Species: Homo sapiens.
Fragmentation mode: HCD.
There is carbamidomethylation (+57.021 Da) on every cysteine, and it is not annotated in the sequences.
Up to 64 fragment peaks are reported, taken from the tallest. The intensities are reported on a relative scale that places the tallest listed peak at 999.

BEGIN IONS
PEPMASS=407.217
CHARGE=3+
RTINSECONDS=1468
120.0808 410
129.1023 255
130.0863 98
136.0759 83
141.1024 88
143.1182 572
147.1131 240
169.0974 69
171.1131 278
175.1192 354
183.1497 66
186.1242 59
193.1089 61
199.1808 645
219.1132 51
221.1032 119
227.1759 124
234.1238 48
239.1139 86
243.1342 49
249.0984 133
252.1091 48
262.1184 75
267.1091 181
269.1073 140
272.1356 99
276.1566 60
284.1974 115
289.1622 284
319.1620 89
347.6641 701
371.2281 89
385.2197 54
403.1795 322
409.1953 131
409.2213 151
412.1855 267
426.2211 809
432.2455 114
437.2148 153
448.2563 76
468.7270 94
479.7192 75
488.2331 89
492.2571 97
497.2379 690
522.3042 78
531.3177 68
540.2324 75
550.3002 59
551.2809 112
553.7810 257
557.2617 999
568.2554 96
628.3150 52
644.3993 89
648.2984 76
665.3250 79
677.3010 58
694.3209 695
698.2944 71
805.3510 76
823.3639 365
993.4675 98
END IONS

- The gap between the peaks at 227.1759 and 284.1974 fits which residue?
  A difference of 57.0215 is observed; it matches glycine (G), residue mass 57.0215.

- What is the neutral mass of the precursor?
  Mass (neutral) 1218.629 Da, computed as (m/z − 1.00728) × 3.

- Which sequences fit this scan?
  {"ILGLEHMHNR": 0.99}

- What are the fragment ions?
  {"175.1192": "y1", "289.1622": "y2", "426.2211": "y3", "557.2617": "y4", "694.3209": "y5", "347.6641": "y5++", "823.3639": "y6", "412.1855": "y6++", "468.7270": "y7++", "993.4675": "y8", "497.2379": "y8++", "553.7810": "y9++", "227.1759": "b2", "284.1974": "b3", "272.1356": "y2-NH3", "409.1953": "y3-NH3", "540.2324": "y4-NH3", "677.3010": "y5-NH3", "805.3510": "y6-H2O", "403.1795": "y6-H2O++", "488.2331": "y8-H2O++", "199.1808": "a2", "143.1182": "int(LG-CO)", "171.1131": "int(LG)", "239.1139": "int(EH-CO)", "243.1342": "int(LE)", "249.0984": "int(EH-H2O)", "252.1091": "int(HN)", "267.1091": "int(EH)", "269.1073": "int(HM)", "437.2148": "int(GLEH)"}

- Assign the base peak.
  That peak, m/z 557.2617, is y4: the last 4 residues (MHNR), charge 1+.